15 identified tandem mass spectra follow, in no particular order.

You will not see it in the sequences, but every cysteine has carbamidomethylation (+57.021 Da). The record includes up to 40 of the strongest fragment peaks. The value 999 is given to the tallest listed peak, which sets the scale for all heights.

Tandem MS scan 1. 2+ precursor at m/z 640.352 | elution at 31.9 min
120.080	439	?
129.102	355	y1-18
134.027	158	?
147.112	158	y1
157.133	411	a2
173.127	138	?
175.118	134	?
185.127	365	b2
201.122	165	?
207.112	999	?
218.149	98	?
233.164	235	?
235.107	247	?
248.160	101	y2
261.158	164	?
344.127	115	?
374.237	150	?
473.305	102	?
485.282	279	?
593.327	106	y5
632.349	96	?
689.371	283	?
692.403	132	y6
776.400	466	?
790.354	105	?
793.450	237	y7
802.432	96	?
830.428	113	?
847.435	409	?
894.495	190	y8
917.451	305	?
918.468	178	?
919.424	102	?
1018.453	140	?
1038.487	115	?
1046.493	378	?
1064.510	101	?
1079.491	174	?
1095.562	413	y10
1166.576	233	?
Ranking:
#1 IASNTTVTMLTK, 99%
Modifications: none
Calculated monoisotopic mass: 1278.6853 Da
Explained intensity: 27%
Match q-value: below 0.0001

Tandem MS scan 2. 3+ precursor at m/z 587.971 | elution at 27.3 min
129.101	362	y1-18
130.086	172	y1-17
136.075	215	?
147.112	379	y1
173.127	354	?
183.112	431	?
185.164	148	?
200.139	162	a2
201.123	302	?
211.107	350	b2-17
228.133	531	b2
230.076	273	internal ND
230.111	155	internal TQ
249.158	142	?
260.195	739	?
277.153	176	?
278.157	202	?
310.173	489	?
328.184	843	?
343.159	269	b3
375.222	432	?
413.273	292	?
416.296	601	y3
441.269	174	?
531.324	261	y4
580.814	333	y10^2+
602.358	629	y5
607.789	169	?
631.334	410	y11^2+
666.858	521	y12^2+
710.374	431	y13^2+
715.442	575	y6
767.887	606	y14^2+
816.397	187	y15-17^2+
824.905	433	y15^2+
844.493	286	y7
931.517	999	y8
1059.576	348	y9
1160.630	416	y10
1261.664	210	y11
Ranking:
#1 LNDSATTQSEIADLRK, 99%
Modifications: none
Calculated monoisotopic mass: 1760.8905 Da
Explained intensity: 66%
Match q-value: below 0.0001

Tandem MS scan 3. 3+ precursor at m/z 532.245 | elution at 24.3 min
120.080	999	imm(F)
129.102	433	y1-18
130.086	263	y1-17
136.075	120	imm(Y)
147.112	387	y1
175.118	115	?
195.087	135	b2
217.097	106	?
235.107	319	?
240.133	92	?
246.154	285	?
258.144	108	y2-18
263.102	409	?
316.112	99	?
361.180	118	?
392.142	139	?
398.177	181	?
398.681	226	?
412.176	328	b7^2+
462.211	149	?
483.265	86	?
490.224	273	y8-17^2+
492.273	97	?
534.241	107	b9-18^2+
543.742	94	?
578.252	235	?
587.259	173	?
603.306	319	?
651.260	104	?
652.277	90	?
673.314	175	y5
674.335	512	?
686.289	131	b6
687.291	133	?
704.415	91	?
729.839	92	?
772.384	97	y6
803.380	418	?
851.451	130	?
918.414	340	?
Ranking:
#1 HGQFESHVYSFEK, 90%
Modifications: none
Calculated monoisotopic mass: 1593.7212 Da
Explained intensity: 41%
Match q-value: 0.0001

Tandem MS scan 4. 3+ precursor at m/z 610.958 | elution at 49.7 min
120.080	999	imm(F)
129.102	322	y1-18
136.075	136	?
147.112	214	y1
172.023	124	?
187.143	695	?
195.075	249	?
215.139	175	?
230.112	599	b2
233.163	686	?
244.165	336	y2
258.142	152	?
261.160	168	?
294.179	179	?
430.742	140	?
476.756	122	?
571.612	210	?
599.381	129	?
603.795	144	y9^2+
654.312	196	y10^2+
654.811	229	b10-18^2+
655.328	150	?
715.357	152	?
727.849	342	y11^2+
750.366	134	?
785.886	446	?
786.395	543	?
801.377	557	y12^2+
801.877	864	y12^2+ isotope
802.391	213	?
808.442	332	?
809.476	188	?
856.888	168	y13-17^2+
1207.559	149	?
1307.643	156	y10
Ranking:
#1 TQFFTWFDRPTCPK, 90%
Modifications: only the fixed ones
Calculated monoisotopic mass: 1829.8559 Da
Explained intensity: 48%
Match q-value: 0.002

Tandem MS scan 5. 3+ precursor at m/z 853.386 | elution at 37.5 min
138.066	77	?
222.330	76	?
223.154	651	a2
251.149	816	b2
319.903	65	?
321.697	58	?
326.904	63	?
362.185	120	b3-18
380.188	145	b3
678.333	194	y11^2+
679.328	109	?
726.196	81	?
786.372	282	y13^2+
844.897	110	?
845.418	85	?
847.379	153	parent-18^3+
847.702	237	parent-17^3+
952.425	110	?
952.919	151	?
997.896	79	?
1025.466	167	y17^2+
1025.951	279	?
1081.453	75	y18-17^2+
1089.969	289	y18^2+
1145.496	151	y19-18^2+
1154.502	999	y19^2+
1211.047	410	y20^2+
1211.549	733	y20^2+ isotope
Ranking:
#1 HLEEFSEDTDRTENSVYSPFR, 90%
Modifications: none
Calculated monoisotopic mass: 2557.1357 Da
Explained intensity: 80%
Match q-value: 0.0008

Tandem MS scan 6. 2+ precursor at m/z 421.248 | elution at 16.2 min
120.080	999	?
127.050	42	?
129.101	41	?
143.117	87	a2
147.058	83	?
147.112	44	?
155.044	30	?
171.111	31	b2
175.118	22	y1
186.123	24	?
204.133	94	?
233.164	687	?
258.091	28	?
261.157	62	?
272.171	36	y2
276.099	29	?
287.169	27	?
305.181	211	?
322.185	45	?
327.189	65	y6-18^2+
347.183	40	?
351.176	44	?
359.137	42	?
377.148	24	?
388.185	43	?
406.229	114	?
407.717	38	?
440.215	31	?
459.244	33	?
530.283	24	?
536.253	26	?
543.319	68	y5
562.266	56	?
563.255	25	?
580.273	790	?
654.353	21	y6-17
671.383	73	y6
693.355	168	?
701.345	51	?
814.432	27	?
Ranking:
#1 AVQGITPR, 90%
Modifications: none
Calculated monoisotopic mass: 840.4818 Da
Explained intensity: 9%
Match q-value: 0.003

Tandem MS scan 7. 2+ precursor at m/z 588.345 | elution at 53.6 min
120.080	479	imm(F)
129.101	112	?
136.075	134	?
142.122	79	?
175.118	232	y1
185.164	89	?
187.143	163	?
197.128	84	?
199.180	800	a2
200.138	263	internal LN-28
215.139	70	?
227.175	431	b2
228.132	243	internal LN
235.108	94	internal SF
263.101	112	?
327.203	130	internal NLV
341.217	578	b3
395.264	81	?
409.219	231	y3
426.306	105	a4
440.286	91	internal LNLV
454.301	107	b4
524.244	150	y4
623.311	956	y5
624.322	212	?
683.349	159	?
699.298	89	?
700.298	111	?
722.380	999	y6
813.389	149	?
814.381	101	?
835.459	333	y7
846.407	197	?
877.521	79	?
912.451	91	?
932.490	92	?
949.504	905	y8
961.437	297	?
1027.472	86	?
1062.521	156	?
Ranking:
#1 LLNLVVDSFR, 99%
Modifications: none
Calculated monoisotopic mass: 1174.6710 Da
Explained intensity: 72%
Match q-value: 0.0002

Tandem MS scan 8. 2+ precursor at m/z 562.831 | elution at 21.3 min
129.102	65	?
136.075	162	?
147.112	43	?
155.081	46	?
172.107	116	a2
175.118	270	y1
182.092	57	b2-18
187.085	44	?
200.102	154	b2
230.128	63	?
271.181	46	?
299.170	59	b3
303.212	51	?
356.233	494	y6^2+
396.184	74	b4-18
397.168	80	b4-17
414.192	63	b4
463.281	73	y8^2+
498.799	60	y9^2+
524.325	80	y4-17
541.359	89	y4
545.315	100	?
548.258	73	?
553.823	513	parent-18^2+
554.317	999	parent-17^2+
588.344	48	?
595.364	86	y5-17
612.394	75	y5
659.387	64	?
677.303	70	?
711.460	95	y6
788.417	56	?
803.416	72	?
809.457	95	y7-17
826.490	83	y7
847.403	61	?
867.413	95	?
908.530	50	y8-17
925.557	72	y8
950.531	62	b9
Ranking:
#1 QAVDVAPLRR, 99%
Modifications: none
Calculated monoisotopic mass: 1123.6462 Da
Explained intensity: 77%
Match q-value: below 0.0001

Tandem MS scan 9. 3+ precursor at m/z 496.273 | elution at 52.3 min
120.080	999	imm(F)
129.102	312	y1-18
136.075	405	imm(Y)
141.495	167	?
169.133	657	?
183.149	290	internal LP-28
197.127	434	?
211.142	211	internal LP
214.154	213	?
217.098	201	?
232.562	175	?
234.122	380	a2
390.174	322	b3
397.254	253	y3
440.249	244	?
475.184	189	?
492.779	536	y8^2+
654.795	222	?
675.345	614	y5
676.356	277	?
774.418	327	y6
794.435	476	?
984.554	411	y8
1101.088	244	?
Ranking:
#1 NFQLPLVYDLHK, 90%
Modifications: none
Calculated monoisotopic mass: 1485.7980 Da
Explained intensity: 59%
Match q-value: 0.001

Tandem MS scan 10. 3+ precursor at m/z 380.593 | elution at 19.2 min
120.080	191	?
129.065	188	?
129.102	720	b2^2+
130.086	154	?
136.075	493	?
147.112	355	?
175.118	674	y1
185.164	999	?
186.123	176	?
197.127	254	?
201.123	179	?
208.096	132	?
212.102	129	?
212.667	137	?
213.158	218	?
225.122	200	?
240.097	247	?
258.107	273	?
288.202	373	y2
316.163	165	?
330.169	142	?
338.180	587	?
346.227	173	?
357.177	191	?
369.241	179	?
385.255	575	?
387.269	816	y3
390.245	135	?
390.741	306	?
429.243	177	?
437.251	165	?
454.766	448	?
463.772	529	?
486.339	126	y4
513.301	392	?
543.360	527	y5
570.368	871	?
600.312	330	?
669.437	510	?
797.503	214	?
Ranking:
#1 KKVLQGVVIR, 99%
Modifications: none
Calculated monoisotopic mass: 1138.7550 Da
Explained intensity: 24%
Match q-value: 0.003

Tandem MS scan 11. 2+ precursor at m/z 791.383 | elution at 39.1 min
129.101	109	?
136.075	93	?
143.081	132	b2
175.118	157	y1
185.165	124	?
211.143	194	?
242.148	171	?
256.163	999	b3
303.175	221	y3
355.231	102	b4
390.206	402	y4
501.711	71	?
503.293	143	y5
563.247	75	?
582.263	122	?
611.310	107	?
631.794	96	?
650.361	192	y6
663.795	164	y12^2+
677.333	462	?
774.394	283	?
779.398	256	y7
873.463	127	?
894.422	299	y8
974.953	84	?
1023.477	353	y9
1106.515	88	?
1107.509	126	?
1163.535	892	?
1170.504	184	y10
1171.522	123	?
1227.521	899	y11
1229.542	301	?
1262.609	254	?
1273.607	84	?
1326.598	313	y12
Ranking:
#1 AAIVGM(ox)EDEFISGAR, 99%
Modifications: oxidation on M6
Calculated monoisotopic mass: 1580.7505 Da
Explained intensity: 55%
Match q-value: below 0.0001

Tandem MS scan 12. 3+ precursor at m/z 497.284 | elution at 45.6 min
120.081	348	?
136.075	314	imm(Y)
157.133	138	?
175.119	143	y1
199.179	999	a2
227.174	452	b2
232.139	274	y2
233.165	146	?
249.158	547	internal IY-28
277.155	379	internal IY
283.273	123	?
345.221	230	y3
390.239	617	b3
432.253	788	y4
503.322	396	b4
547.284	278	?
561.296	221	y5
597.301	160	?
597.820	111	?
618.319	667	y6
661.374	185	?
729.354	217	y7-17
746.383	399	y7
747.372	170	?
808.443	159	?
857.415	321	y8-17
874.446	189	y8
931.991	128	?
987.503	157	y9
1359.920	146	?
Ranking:
#1 LIYIIQQGESIGR, 99%
Modifications: none
Calculated monoisotopic mass: 1488.8300 Da
Explained intensity: 78%
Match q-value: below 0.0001

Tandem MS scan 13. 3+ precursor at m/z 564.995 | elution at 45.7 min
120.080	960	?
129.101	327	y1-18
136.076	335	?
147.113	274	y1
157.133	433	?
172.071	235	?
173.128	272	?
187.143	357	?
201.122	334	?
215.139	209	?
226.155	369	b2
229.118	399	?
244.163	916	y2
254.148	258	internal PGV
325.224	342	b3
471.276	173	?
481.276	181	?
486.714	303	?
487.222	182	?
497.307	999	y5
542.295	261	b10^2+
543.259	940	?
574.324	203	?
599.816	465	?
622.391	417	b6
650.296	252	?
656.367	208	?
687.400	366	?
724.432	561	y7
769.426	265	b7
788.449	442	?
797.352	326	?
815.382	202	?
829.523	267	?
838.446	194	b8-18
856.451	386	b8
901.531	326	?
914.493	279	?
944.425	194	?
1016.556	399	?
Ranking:
#1 KPVPSLM(ox)SINIPGVPK, 99%
Modifications: oxidation on M7
Calculated monoisotopic mass: 1691.9644 Da
Explained intensity: 38%
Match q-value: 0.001

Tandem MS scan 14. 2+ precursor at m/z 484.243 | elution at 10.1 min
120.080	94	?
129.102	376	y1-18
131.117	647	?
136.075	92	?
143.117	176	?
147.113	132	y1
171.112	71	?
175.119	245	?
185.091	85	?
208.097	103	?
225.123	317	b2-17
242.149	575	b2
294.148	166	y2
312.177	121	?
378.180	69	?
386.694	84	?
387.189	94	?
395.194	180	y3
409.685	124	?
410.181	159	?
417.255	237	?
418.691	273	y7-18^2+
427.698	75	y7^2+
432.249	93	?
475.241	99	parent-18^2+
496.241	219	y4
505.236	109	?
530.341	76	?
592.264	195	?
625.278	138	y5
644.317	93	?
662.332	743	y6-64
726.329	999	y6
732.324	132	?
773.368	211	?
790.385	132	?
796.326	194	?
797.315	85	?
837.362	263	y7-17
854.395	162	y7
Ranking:
#1 IQTETTM(ox)K, 99%
Modifications: oxidation on M7
Calculated monoisotopic mass: 966.4692 Da
Explained intensity: 56%
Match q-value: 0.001

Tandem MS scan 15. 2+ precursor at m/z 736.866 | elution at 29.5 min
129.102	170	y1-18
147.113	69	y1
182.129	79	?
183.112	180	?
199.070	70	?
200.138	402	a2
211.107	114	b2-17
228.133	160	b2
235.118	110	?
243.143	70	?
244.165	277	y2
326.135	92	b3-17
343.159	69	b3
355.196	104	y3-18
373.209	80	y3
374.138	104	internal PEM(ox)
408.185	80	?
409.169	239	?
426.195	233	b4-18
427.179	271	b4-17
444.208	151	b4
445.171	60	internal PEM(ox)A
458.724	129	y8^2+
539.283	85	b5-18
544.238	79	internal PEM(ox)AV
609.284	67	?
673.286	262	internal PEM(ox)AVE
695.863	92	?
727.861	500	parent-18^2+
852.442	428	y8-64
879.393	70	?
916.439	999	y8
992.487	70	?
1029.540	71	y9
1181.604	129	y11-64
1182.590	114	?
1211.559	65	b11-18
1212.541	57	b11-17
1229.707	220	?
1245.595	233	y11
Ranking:
#1 QVDTIPEM(ox)AVEPK, 99%
Modifications: oxidation on M8
Calculated monoisotopic mass: 1471.7228 Da
Explained intensity: 79%
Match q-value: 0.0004

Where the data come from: The specimen is from Caenorhabditis elegans. Conditions of this sample: material: embryos; treatment: heat stress (26 °C); extract: GFP-Trap immunoprecipitation. For digestion, trypsin was used. Spectra were recorded on Orbitrap Exploris 480 using HCD fragmentation.